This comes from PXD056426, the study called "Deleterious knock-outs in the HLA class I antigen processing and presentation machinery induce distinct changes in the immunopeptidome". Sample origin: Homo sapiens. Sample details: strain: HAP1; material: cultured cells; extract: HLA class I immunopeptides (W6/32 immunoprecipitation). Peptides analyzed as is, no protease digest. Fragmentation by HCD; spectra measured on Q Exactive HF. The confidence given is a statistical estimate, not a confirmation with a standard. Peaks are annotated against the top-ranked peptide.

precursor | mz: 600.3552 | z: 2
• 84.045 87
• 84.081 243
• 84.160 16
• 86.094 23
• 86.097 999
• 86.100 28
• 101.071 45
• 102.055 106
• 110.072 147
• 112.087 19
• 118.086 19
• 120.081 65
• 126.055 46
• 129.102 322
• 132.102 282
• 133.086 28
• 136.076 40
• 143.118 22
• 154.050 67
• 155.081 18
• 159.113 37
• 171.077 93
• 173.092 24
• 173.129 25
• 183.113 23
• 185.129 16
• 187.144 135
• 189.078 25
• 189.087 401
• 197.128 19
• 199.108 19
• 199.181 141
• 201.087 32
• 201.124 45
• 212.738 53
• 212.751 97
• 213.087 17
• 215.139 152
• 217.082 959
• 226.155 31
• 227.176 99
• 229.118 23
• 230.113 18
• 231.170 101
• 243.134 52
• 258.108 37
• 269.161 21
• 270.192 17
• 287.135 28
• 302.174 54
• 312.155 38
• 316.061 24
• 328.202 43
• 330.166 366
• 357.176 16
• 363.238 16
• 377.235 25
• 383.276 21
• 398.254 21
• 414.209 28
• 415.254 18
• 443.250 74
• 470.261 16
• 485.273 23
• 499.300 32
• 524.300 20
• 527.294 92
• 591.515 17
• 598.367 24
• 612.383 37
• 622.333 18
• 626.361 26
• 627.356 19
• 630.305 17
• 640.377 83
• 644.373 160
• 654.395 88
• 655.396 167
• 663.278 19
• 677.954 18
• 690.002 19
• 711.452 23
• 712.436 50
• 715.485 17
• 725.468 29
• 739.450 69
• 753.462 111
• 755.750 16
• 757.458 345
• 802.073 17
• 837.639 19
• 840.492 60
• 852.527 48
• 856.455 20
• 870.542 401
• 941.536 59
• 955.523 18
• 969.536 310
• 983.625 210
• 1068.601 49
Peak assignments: 132.102 y1 | 231.170 y2 | 644.373 y5 | 757.458 y6 | 870.542 y7 | 983.625 y8 | 217.082 b2 | 330.166 b3 | 443.250 b4 | 712.436 b6 | 840.492 b7 | 969.536 b8 | 485.273 b8²⁺ | 1068.601 b9 | 470.261 y4-H2O | 626.361 y5-H2O | 739.450 y6-H2O | 852.527 y7-H2O | 312.155 b3-H2O | 189.087 a2 | 302.174 a3 | 415.254 a4 | 941.536 a8 | 199.181 II-CO internal | 201.124 EV-CO internal | 215.139 EI-CO internal | 227.176 II internal | 229.118 EV internal | 230.113 QE-CO internal | 243.134 EI internal | 258.108 QE internal | 270.192 LR internal | 357.176 QEV internal | 383.276 ILR internal | 398.254 LRQ internal | 414.209 RQE internal | 527.294 LRQE internal | 84.045 immonium E-H2O | 86.097 immonium L/I | 101.071 immonium Q | 102.055 immonium E | 112.087 immonium R-NH3
Putative peptide: SEIILRQEVL - 99%
Mods: none
Chemical formula: C53H94N14O17
Calculated mass: 1198.6921 Da
Precursor error: +3.1 ppm
Explained intensity: 69%
Bond coverage: 8 of 9
Organism: Homo sapiens
Observed mass: 1198.696 Da
Order not fixed by the main ion series: S1-E2